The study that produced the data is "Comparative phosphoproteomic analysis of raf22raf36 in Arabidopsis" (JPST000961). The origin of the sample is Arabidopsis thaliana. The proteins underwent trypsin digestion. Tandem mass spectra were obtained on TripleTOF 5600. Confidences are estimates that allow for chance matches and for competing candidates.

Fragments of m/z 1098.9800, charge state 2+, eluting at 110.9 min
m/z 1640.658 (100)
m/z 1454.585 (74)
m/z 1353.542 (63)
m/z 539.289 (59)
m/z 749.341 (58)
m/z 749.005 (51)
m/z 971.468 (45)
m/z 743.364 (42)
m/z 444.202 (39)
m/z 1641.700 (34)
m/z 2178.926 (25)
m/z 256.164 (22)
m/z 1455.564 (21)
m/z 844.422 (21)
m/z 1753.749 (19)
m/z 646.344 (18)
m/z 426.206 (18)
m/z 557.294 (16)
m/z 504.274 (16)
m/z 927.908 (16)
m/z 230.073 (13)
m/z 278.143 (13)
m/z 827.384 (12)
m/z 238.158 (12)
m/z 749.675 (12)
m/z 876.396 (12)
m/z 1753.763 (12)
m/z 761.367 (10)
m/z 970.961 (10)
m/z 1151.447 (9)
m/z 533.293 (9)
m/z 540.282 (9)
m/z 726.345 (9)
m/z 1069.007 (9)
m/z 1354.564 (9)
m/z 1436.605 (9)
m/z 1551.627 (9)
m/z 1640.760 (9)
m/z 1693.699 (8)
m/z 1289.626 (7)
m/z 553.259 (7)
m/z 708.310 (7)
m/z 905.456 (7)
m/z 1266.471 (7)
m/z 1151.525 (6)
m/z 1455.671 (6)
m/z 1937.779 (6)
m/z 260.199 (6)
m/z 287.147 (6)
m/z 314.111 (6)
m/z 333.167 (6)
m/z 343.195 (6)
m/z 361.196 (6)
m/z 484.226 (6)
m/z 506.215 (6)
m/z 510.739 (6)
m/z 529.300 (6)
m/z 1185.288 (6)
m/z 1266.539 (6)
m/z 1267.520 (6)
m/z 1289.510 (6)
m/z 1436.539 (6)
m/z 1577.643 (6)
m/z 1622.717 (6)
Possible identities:
  DNLTLWTSDM(+15.99)QDDAADEIK (confident, 99%)
Mods: oxidation on M10
Monoisotopic mass: 2195.9529 Da
Error: -3.4 ppm
Cleavages seen: 12 of 18
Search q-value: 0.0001
Observed mass: 2195.945 Da
Interpreted peaks: 260.20: y2, 504.27: y4, 646.34: y6, 761.37: y7, 876.40: y8, 1266.54: y11, 1353.54: y12, 1454.59: y13, 1640.66: y14, 1753.76: y15, 927.91: y16 2+, 230.07: b2, 444.20: b4, 557.29: b5, 743.36: b6, 844.42: b7, 1436.61: b12, 1551.63: b13, 1693.70: b15, 1937.78: b17, 426.21: b4-H2O, 539.29: b5-H2O, 726.35: b6-NH3, 827.38: b7-NH3, 529.30: a5